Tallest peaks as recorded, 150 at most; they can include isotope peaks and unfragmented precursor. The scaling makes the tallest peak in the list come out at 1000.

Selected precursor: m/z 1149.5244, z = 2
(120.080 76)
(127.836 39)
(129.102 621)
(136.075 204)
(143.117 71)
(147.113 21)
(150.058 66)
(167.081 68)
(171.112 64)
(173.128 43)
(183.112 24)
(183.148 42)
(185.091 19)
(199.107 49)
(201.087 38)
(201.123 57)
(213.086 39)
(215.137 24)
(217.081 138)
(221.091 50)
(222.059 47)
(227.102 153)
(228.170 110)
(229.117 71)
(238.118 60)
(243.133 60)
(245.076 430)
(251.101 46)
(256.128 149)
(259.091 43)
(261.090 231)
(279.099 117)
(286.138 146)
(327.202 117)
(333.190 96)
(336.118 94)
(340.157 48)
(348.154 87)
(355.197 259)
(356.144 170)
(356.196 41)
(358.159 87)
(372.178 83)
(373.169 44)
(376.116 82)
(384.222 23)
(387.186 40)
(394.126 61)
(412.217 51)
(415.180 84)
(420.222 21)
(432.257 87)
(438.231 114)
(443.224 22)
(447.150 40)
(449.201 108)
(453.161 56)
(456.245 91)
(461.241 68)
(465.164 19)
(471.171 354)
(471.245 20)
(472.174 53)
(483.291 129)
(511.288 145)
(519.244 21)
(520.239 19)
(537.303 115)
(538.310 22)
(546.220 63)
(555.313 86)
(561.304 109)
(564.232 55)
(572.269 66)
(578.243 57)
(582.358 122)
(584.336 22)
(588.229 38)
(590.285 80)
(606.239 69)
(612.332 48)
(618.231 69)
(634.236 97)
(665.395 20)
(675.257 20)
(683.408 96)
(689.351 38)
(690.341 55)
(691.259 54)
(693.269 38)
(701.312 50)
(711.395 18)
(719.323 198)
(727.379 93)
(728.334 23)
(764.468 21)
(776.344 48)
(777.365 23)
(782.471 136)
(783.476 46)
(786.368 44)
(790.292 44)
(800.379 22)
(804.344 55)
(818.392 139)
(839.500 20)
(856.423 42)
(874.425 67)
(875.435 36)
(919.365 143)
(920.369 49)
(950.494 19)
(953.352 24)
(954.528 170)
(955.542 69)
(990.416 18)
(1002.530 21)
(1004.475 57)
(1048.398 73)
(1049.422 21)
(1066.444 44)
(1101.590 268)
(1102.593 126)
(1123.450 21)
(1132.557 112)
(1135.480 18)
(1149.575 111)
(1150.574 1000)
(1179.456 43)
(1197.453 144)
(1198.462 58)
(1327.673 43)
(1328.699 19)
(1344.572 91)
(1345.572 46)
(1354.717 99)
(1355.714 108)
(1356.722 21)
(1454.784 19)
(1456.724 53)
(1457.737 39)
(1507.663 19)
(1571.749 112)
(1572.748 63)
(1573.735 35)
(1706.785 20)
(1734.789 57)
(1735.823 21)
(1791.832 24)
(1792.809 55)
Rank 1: VKPSAVTVGDFPEEDYGLDEM (confidence 0.99)
Modifications: none
Theoretical neutral mass: 2297.0409 Da
Precursor error: -2.9 ppm
Share of listed intensity explained: 39%
Organism: Mus musculus
Neutral mass: 2297.034 Da
Cleavage: one end was not made by the enzyme
Order taken from the database: V1-K2, P3-A5, P12-E13
Annotation: 150.058 [y1] | 279.099 [y2] | 394.126 [y3] | 564.232 [y5] | 1197.453 [y10] | 228.170 [b2] | 483.291 [b5] | 582.358 [b6] | 683.408 [b7] | 782.471 [b8] | 839.500 [b9] | 954.528 [b10] | 1101.590 [b11] | 1327.673 [b13] | 1456.724 [b14] | 1571.749 [b15] | 786.368 [b15 2+] | 1791.832 [b17] | 261.090 [y2-H2O] | 376.116 [y3-H2O] | 546.220 [y5-H2O] | 953.352 [y8-H2O] | 1179.456 [y10-H2O] | 665.395 [b7-H2O] | 764.468 [b8-H2O] | 777.365 [b15-H2O 2+] | 238.118 [internal PSA-H2O] | 256.128 [internal PSA] | 286.138 [internal GLD] | 336.118 [internal DYG] | 355.197 [internal PSAV] | 356.144 [internal PEE] | 358.159 [internal LDE] | 373.169 [internal TVGD] | 384.222 [internal KPSA] | 415.180 [internal GLDE] | 449.201 [internal DYGL] | 456.245 [internal PSAVT] | 471.171 [internal PEED] | 555.313 [internal PSAVTV] | 634.236 [internal PEEDY] | 120.080 [immonium F] | 136.075 [immonium Y] | 472.174 [internal PEED iso1] | 783.476 [b8 iso1] | 1102.593 [b11 iso1] | 1198.462 [y10 iso1] | 1457.737 [b14 iso1] | 1572.748 [b15 iso1]

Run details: Derived from Mus musculus. Sample conditions: material: male germ cells; time: round spermatids; fraction: fraction 1. The enzyme used for digestion was trypsin. Which instrument and fragmentation? Q Exactive HF and HCD.